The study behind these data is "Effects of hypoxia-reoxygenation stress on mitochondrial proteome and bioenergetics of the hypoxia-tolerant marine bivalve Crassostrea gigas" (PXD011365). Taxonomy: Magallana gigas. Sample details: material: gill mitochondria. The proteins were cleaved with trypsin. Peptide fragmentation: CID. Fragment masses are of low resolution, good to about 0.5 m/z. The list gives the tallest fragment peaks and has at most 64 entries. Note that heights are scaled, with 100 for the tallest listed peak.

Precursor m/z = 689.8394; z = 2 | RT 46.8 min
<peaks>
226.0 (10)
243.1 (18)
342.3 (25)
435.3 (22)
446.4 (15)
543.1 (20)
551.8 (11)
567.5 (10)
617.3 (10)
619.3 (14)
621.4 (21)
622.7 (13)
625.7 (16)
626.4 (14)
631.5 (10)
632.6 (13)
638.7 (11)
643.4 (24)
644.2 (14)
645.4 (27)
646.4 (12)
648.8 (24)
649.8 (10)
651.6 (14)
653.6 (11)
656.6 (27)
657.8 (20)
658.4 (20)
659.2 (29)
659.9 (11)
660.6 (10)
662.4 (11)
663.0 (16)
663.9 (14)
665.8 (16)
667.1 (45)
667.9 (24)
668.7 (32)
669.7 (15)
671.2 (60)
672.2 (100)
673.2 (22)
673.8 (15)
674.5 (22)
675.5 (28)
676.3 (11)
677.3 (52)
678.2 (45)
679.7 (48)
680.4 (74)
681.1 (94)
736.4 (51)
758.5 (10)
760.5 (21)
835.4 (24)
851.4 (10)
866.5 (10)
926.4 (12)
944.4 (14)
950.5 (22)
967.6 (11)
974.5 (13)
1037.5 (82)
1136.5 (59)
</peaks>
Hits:
* NQVSDVDSVLM(+15.99)R	99%
Mods: oxidation on M11; Elemental formula: C55H95N17O22S; Explained intensity: 29%; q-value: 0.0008
Ions assigned:
<peaks>
226.0 (10) = b2-NH3
243.1 (18) = b2
342.3 (25) = b3
435.3 (22) = y3
446.4 (15) = ?
543.1 (20) = ?
551.8 (11) = ?
567.5 (10) = ?
617.3 (10) = ?
619.3 (14) = ?
621.4 (21) = y5
622.7 (13) = ?
625.7 (16) = ?
626.4 (14) = ?
631.5 (10) = ?
632.6 (13) = ?
638.7 (11) = ?
643.4 (24) = b6
644.2 (14) = ?
645.4 (27) = ?
646.4 (12) = ?
648.8 (24) = ?
649.8 (10) = ?
651.6 (14) = ?
653.6 (11) = ?
656.6 (27) = ?
657.8 (20) = ?
658.4 (20) = ?
659.2 (29) = ?
659.9 (11) = ?
660.6 (10) = ?
662.4 (11) = ?
663.0 (16) = ?
663.9 (14) = ?
665.8 (16) = ?
667.1 (45) = ?
667.9 (24) = ?
668.7 (32) = ?
669.7 (15) = ?
671.2 (60) = ?
672.2 (100) = ?
673.2 (22) = ?
673.8 (15) = ?
674.5 (22) = ?
675.5 (28) = ?
676.3 (11) = ?
677.3 (52) = ?
678.2 (45) = ?
679.7 (48) = ?
680.4 (74) = ?
681.1 (94) = precursor-H2O^2
736.4 (51) = y6
758.5 (10) = ?
760.5 (21) = ?
835.4 (24) = y7
851.4 (10) = ?
866.5 (10) = ?
926.4 (12) = ?
944.4 (14) = b9
950.5 (22) = y8
967.6 (11) = ?
974.5 (13) = ?
1037.5 (82) = y9
1136.5 (59) = y10
</peaks>